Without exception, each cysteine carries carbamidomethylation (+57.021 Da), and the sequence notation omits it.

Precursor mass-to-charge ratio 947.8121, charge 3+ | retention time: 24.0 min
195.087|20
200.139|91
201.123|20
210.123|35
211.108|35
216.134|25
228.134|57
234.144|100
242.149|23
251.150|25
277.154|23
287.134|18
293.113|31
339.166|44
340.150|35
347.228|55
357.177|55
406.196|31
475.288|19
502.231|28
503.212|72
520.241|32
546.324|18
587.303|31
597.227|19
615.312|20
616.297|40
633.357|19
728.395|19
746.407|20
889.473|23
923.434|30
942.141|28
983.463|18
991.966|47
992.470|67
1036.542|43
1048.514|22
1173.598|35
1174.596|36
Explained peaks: 195.087: internal HG; 200.139: a2; 201.123: internal LS; 210.123: b2-18; 211.108: b2-17; 216.134: y2-18; 228.134: b2; 234.144: y2; 242.149: internal QL; 251.150: internal IH; 277.154: internal YL; 287.134: internal QSA; 293.113: internal EY; 339.166: b3-18; 340.150: b3-17; 347.228: y3; 357.177: b3; 406.196: internal EYL; 475.288: y4; 502.231: b4-18; 503.212: b4-17; 520.241: b4; 546.324: y5; 587.303: y10^2; 615.312: b5-18; 616.297: b5-17; 633.357: y6; 728.395: b6-18; 746.407: b6; 889.473: y8; 923.434: y17^2; 942.141: precursor-17^3; 983.463: y18-17^2; 991.966: y18^2; 992.470: y18^2 isotope; 1036.542: y9; 1048.514: y19^2; 1173.598: y10; 1174.596: y10 isotope
Likeliest peptide: QVEYLLIHGTADDNVHFQQSAQLSK
Probability correct: 99%
Theoretical neutral mass: 2840.4093 Da | Precursor mass error: +1.8 ppm | Intensity explained: 99% | Bond coverage: 14 of 24 | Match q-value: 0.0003 | Observed mass: 2840.414 Da

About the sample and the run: The sample was digested using trypsin. Instrument and fragmentation method: Q Exactive, HCD.